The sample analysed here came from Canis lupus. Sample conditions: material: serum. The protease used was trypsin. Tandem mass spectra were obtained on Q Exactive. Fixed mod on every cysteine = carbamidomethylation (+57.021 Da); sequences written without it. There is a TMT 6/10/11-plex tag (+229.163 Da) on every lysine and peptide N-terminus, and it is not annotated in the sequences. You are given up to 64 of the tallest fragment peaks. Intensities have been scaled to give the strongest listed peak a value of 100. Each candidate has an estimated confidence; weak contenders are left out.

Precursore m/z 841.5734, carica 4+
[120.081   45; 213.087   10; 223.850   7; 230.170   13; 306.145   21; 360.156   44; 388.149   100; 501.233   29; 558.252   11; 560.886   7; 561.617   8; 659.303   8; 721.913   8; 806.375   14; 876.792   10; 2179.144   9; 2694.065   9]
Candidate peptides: no peptide assigned
Neutral mass: 3362.264 Da